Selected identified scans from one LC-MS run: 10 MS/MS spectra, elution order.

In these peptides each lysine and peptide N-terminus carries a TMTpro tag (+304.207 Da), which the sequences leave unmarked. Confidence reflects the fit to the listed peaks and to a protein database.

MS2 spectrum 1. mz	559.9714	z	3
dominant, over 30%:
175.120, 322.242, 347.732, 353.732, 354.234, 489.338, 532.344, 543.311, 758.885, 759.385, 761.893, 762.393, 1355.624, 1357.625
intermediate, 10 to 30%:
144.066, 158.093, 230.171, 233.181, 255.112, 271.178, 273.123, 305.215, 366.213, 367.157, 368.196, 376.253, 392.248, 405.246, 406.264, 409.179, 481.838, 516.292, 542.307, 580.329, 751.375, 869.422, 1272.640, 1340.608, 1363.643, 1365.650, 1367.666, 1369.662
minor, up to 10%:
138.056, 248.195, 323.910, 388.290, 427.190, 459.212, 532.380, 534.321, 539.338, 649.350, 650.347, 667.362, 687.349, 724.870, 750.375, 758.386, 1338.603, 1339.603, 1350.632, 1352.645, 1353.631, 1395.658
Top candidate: TSSSSDDSKR
P(correct): 99%
Other possibilities: nothing close
Fragment matches: 175.12 -> y1+, 347.73 -> y3++, 405.25 -> y4++, 1272.64 -> y9+, 406.26 -> b1+, 580.33 -> b3+, 667.36 -> b4+, 869.42 -> b6+, 158.09 -> y1-NH3+, 649.35 -> b4-H2O+, 305.22 -> whole tag

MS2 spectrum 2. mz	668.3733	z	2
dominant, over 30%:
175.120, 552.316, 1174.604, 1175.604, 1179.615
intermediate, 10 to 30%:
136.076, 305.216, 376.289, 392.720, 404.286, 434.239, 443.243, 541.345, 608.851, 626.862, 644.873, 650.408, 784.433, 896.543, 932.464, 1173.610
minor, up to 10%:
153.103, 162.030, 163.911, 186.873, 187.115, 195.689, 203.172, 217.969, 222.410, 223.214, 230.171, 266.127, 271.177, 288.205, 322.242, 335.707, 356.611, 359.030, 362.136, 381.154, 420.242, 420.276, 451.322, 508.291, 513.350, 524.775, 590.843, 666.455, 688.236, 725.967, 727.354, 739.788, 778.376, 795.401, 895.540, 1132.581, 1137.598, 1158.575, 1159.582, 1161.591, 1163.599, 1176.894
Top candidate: VHQDTYIR
P(correct): 98%
Other possibilities: nothing close
Fragment matches: 175.12 -> y1+, 288.21 -> y2+, 552.32 -> y4+, 795.40 -> y6+, 932.46 -> y7+, 404.29 -> b1+, 541.35 -> b2+, 784.43 -> b4+, 392.72 -> b4++, 443.24 -> b5++, 524.78 -> b6++, 271.18 -> y2-NH3+, 434.24 -> y3-NH3+, 778.38 -> y6-NH3+, 376.29 -> a1+, 513.35 -> a2+, 266.13 -> HQ internal, 381.15 -> HQD internal, 136.08 -> imm Y, 305.22 -> whole tag

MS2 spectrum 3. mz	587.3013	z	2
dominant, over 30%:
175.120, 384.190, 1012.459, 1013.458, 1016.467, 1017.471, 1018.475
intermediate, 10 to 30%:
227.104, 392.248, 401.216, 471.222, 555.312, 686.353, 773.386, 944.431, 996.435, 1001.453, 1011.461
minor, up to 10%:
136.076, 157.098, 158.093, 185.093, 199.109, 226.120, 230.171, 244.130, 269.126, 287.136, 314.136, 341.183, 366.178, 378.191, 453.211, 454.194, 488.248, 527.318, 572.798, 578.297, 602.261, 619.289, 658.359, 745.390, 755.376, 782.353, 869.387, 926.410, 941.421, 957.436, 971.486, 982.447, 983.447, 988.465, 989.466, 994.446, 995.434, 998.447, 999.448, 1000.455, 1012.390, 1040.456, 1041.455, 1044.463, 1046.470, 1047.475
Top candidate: SYMSPER
P(correct): 99%
Other possibilities: nothing close
Fragment matches: 175.12 -> y1+, 401.22 -> y3+, 488.25 -> y4+, 619.29 -> y5+, 782.35 -> y6+, 392.25 -> b1+, 555.31 -> b2+, 686.35 -> b3+, 773.39 -> b4+, 158.09 -> y1-NH3+, 287.14 -> y2-NH3+, 384.19 -> y3-NH3+, 471.22 -> y4-NH3+, 602.26 -> y5-NH3+, 755.38 -> b4-H2O+, 527.32 -> a2+, 658.36 -> a3+, 745.39 -> a4+, 578.30 -> precursor-H2O++, 314.14 -> SPE internal, 136.08 -> imm Y

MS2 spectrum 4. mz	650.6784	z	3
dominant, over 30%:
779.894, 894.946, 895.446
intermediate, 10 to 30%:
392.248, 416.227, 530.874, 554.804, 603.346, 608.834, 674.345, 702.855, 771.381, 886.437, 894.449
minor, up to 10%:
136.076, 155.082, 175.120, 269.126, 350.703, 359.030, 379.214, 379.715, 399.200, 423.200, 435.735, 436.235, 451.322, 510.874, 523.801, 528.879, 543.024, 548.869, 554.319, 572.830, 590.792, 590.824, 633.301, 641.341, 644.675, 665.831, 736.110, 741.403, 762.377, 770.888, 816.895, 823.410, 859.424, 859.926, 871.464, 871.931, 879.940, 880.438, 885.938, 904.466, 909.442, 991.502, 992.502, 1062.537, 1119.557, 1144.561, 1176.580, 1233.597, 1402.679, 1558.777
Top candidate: SPGGPGGGASYSVRPSGR
P(correct): 90%
Other possibilities: nothing close
Fragment matches: 175.12 -> y1+, 416.23 -> y4+, 379.72 -> y7++, 674.35 -> y14++, 702.86 -> y15++, 1558.78 -> y17+, 779.89 -> y17++, 392.25 -> b1+, 603.35 -> b4+, 871.46 -> b8+, 399.20 -> y4-NH3+, 554.32 -> y5-H2O+, 741.40 -> y7-NH3+, 904.47 -> y8-NH3+, 991.50 -> y9-NH3+, 1062.54 -> y10-NH3+, 1119.56 -> y11-NH3+, 1176.58 -> y12-NH3+, 1233.60 -> y13-NH3+, 665.83 -> y14-NH3++, 770.89 -> y17-H2O++, 771.38 -> y17-NH3++, 879.94 -> b17-NH3++, 644.68 -> precursor-H2O+++, 155.08 -> PG internal, 269.13 -> GGPG internal, 423.20 -> PGGPGG internal, 136.08 -> imm Y, 880.44 -> b17-NH3++ M+1, 992.50 -> y9-NH3+ M+1

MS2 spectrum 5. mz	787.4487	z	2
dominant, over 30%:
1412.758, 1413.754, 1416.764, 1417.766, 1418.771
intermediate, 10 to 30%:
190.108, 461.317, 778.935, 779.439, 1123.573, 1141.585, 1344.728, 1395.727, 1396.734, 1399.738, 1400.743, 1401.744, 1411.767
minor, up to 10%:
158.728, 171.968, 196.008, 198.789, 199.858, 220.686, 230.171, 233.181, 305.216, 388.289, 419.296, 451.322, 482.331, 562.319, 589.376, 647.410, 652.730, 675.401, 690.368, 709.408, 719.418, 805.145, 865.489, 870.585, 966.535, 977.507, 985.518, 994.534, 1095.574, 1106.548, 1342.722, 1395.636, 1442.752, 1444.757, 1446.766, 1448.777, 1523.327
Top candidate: RQFEEEK
P(correct): 90%
Other possibilities: nothing close
Fragment matches: 451.32 -> y1+, 709.41 -> y3+, 985.52 -> y5+, 461.32 -> b1+, 589.38 -> b2+, 865.49 -> b4+, 994.53 -> b5+, 1123.57 -> b6+, 1095.57 -> y6-H2O+, 719.42 -> b3-NH3+, 977.51 -> b5-NH3+, 1106.55 -> b6-NH3+, 966.54 -> a5+, 778.94 -> precursor-NH3++, 305.22 -> whole tag, 779.44 -> precursor-NH3++ M+1

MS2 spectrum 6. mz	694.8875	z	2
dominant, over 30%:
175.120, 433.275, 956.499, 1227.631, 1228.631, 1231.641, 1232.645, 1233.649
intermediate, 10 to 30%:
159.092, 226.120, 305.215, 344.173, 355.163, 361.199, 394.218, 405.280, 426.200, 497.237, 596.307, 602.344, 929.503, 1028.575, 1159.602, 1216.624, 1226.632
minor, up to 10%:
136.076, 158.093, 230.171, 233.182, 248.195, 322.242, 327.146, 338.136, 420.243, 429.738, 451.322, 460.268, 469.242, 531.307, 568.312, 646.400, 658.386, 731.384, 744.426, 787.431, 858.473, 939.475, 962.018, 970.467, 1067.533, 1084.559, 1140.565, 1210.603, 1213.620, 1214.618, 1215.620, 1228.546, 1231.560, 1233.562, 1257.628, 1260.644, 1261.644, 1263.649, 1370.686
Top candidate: QPQEAAVWR
P(correct): 99%
Other possibilities: nothing close
Fragment matches: 175.12 -> y1+, 361.20 -> y2+, 460.27 -> y3+, 531.31 -> y4+, 602.34 -> y5+, 731.38 -> y6+, 956.50 -> y8+, 433.28 -> b1+, 658.39 -> b3+, 787.43 -> b4+, 858.47 -> b5+, 929.50 -> b6+, 1028.58 -> b7+, 158.09 -> y1-NH3+, 344.17 -> y2-NH3+, 939.48 -> y8-NH3+, 405.28 -> a1+, 355.16 -> PQE internal, 426.20 -> PQEA internal, 497.24 -> PQEAA internal, 596.31 -> PQEAAV internal, 159.09 -> imm W, 305.22 -> whole tag

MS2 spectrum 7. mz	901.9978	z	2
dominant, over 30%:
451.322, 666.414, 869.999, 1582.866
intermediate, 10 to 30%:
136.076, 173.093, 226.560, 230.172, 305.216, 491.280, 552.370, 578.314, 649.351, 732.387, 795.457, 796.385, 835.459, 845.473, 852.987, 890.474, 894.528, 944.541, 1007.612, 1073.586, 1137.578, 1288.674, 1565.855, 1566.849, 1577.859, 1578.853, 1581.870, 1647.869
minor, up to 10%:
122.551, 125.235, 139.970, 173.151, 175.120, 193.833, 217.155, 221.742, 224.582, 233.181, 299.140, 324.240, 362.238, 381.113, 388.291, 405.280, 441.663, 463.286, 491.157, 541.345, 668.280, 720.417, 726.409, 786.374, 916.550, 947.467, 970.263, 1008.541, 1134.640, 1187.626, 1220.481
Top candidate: GESAM(+15.99)LVENTK
P(correct): 99%
Other possibilities: nothing close
Fragment matches: 451.32 -> y1+, 552.37 -> y2+, 666.41 -> y3+, 795.46 -> y4+, 894.53 -> y5+, 1007.61 -> y6+, 362.24 -> b1+, 491.28 -> b2+, 578.31 -> b3+, 649.35 -> b4+, 796.39 -> b5+, 1008.54 -> b7+, 1137.58 -> b8+, 732.39 -> b5-CH4SO+, 845.47 -> b6-CH4SO+, 944.54 -> b7-CH4SO+, 1073.59 -> b8-CH4SO+, 1187.63 -> b9-CH4SO+, 1288.67 -> b10-CH4SO+, 463.29 -> a2+, 870.00 -> precursor-CH4SO++, 305.22 -> whole tag

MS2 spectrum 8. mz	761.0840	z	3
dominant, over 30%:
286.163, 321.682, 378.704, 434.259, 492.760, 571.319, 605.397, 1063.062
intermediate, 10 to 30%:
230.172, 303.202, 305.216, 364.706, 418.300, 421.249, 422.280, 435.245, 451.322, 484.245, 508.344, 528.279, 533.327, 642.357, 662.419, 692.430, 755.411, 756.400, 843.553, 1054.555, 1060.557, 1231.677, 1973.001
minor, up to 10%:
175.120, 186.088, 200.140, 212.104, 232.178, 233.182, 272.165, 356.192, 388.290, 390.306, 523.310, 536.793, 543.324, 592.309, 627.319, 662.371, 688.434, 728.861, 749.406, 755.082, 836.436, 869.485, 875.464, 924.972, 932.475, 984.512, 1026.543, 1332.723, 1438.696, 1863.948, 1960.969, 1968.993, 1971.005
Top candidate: IDESSLTGESDHVRK
P(correct): 99%
Other possibilities: nothing close
Fragment matches: 451.32 -> y1+, 843.55 -> y4+, 422.28 -> y4++, 523.31 -> y6++, 1231.68 -> y8+, 1332.72 -> y9+, 1863.95 -> y14+, 932.48 -> y14++, 418.30 -> b1+, 533.33 -> b2+, 662.37 -> b3+, 749.41 -> b4+, 836.44 -> b5+, 1438.70 -> b11+, 390.31 -> a1+, 755.08 -> precursor-H2O+++, 755.41 -> precursor-NH3+++, 305.22 -> whole tag

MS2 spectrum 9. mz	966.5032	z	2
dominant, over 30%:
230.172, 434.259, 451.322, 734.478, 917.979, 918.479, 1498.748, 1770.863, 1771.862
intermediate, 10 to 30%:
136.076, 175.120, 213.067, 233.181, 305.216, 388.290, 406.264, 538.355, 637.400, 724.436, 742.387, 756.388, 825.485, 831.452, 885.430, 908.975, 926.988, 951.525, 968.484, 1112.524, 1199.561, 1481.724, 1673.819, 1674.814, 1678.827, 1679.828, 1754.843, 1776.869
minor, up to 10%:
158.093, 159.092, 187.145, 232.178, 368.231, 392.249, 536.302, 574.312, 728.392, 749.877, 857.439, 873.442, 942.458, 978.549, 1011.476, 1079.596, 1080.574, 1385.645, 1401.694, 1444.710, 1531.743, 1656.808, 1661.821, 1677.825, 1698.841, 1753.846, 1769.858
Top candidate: EPGGGGGGVETGVGWGVR
P(correct): 90%
Other possibilities: nothing close
Fragment matches: 175.12 -> y1+, 574.31 -> y5+, 831.45 -> y8+, 1401.69 -> y16+, 1498.75 -> y17+, 749.88 -> y17++, 434.26 -> b1+, 873.44 -> b8+, 158.09 -> y1-NH3+, 1481.72 -> y17-NH3+, 406.26 -> a1+, 159.09 -> imm W, 305.22 -> whole tag

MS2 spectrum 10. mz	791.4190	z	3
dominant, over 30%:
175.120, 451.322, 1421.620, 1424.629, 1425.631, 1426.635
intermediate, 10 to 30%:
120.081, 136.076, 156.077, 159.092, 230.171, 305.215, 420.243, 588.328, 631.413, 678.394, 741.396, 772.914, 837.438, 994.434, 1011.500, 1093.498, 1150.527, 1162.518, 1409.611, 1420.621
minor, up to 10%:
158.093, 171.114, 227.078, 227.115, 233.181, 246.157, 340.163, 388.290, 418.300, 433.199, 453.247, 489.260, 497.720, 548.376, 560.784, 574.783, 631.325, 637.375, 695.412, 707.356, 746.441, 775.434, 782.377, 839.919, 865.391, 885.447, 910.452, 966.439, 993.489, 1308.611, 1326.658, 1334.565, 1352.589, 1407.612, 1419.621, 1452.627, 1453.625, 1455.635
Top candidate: EAFEETHLTSLDPM(+15.99)K
P(correct): 90%
Other possibilities: nothing close
Fragment matches: 451.32 -> y1+, 695.41 -> y3+, 910.45 -> b5+, 1011.50 -> b6+, 574.78 -> b7++, 631.33 -> b8++, 631.41 -> y3-CH4SO+, 746.44 -> y4-CH4SO+, 993.49 -> b6-H2O+, 120.08 -> imm F, 305.22 -> whole tag

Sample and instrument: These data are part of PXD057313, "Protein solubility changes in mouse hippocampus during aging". The biological source of the sample is Mus musculus. The sample: run type: fraction series; material: hippocampus; fraction: 34. Proteins were proteolysed with trypsin. Fragmentation was carried out by HCD, with Orbitrap Exploris 480 as the instrument.